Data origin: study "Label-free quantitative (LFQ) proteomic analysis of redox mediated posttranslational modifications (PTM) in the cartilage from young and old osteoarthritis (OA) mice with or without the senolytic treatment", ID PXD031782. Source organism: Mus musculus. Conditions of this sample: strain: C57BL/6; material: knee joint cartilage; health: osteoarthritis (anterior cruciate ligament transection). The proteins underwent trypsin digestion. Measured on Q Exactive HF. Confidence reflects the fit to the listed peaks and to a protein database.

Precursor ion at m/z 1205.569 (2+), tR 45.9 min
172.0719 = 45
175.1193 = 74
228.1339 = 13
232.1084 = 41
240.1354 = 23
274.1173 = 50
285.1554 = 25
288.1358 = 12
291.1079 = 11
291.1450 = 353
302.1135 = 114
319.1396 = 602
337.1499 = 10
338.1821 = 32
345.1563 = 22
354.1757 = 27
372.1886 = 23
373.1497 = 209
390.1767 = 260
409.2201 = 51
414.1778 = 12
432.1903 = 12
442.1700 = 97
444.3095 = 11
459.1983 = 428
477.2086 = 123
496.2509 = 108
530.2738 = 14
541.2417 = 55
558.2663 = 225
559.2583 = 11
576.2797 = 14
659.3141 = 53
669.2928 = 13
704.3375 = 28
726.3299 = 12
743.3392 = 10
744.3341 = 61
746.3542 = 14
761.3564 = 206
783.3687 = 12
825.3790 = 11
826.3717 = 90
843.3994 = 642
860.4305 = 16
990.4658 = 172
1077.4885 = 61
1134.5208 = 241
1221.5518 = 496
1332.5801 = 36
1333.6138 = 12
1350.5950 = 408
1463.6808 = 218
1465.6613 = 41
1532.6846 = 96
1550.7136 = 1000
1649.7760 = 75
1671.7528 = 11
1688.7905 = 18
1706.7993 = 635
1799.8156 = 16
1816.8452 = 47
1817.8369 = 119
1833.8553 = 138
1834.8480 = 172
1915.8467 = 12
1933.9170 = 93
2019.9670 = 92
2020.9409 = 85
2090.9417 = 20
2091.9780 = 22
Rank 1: (+57.02)-NFASVQGVSLESGSFPSYSAYR, probability 80%
Precursor neutral mass: 2409.123 Da
Marked peaks: 175.1193 y1+, 338.1821 y2+, 409.2201 y3+, 496.2509 y4+, 659.3141 y5+, 746.3542 y6+, 843.3994 y7+, 990.4658 y8+, 1077.4885 y9+, 1134.5208 y10+, 1221.5518 y11+, 1350.5950 y12+, 1463.6808 y13+, 1550.7136 y14+, 1649.7760 y15+, 1706.7993 y16+, 1834.8480 y17+, 1933.9170 y18+, 2020.9409 y19+, 2091.9780 y20+, 172.0719 b1+, 319.1396 b2+, 390.1767 b3+, 477.2086 b4+, 576.2797 b5+, 704.3375 b6+, 761.3564 b7+, 860.4305 b8+, 826.3717 y7-NH3+, 1332.5801 y12-H2O+, 1532.6846 y14-H2O+, 1688.7905 y16-H2O+, 1816.8452 y17-H2O+, 1817.8369 y17-NH3+, 302.1135 b2-NH3+, 373.1497 b3-NH3+, 459.1983 b4-H2O+, 558.2663 b5-H2O+, 743.3392 b7-H2O+, 744.3341 b7-NH3+, 291.1450 a2+, 228.1339 internal VQ, 285.1554 internal VQG, 372.1886 internal SVQG